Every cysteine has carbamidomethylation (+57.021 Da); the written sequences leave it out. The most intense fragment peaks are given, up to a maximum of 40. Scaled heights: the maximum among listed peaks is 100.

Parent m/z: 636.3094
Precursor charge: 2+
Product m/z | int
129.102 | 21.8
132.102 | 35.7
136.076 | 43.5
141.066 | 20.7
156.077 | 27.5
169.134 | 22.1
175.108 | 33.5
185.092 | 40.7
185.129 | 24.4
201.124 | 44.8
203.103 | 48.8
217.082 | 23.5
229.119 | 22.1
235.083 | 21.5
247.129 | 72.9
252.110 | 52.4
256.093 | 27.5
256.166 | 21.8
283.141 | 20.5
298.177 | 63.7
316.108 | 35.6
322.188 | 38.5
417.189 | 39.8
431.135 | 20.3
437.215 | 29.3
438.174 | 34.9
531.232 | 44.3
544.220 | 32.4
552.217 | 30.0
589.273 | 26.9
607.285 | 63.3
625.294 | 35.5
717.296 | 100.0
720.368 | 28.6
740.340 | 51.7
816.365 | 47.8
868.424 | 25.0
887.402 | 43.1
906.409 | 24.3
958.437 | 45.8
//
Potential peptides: {"ALHDSTIEGTDL": "almost certain, 99%"}
Mods: none
Chemical formula: C53H86N14O22
Calculated mass: 1270.6041 Da
Precursor mass error: +0.1 ppm
Matched intensity: 24%
Observed mass: 1270.604 Da
Cleavage: one end was not made by the enzyme
Residues the ladder does not order: A1-L2, S5-T6, I7-T10
Matched peaks:
132.102: y1
185.129: b2
229.119: y2-H2O
247.129: y2
322.188: b3
437.215: b4
607.285: b6-H2O
625.294: b6
720.368: b7-H2O

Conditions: The origin of the sample is Caenorhabditis elegans. The study asks whether the disordered C-terminal domain of the synaptonemal complex protein SYP-4 carries phosphorylation sites that regulate meiotic crossovers in C. elegans. HA-tagged SYP-4 was immunoprecipitated from meiotic nuclei of synchronised young adults (three biological replicates; two trypsin-digested, one chymotrypsin-digested) and analysed for phosphosites. There are no treatment or genotype comparisons. Sample details: strain: syp-4::ha(ie29); gfp::cosa-1(meIs8); genotype: HA-tagged SYP-4, GFP-tagged COSA-1; material: meiotic nuclei from germline; time: young adult (48 hours after L1); medium: peptone-enriched nematode growth medium with E. coli OP50; treatment: bait: anti-HA antibody (SYP-4::HA); extract: anti-HA immunoprecipitation, in-gel digestion. Proteolytic enzyme: chymotrypsin.